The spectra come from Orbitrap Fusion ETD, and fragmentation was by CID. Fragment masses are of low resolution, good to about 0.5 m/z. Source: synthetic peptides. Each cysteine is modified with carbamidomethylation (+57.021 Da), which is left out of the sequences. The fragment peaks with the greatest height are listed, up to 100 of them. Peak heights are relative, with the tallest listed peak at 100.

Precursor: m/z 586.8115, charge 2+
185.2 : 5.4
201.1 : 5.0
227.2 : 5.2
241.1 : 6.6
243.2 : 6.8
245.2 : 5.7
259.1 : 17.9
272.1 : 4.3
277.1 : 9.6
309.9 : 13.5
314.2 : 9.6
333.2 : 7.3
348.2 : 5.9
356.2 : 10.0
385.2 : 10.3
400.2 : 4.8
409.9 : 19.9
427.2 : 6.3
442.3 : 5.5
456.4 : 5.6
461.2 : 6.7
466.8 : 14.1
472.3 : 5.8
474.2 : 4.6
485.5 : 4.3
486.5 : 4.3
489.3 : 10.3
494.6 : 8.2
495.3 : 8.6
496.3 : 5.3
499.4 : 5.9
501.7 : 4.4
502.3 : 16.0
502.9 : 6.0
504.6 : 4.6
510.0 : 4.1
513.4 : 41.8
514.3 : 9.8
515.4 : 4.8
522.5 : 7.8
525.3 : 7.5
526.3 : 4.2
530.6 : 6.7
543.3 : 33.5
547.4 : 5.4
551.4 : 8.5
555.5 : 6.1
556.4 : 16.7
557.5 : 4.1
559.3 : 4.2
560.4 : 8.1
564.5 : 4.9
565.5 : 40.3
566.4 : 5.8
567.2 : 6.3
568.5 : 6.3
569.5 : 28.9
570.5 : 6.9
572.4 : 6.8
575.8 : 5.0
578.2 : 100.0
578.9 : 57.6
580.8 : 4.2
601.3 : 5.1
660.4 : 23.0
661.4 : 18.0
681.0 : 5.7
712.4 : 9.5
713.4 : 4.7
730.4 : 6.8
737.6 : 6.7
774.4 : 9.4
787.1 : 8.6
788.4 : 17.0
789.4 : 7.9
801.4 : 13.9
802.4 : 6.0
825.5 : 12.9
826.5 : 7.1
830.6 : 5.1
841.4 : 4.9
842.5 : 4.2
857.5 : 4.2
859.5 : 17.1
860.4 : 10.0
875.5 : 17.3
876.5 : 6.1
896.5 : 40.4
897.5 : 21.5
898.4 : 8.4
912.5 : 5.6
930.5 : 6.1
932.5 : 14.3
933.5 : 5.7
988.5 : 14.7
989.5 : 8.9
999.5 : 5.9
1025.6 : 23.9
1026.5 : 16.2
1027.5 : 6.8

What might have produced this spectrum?
IAEAQAKLAEE
Confidence: 99%

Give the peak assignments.
277.1 = y2 +EE; 348.2 = y3 +A; 461.2 = y4 +L; 660.4 = y6 +AK; 788.4 = y7 +Q; 859.5 = y8 +A; 988.5 = y9 +E; 185.2 = b2 +IA; 314.2 = b3 +E; 385.2 = b4 +A; 712.4 = b7 +QAK; 825.5 = b8 +L; 896.5 = b9 +A; 1025.6 = b10 +E; 259.1 = y2-H2O; 841.4 = y8-H2O; 567.2 = b6-NH3; 513.4 = b10 2+ or b5; 578.2 = precursor-H2O 2+; 713.4 = b7 isotope; 789.4 = y7 isotope; 826.5 = b8 isotope; 860.4 = y8 isotope; 897.5 = b9 isotope; 989.5 = y9 isotope; 1026.5 = b10 isotope

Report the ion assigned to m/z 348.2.
Peak m/z 348.2 -> y3: the last 3 residues (AEE), charge 1+.

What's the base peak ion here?
Ion: precursor-H2O 2+. m/z: 578.2. Corresponds to the whole peptide after loss of water.

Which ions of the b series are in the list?
b2, b3, b4, b7, b8, b9 and b10.

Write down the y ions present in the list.
y2, y3, y4, y6, y7, y8 and y9.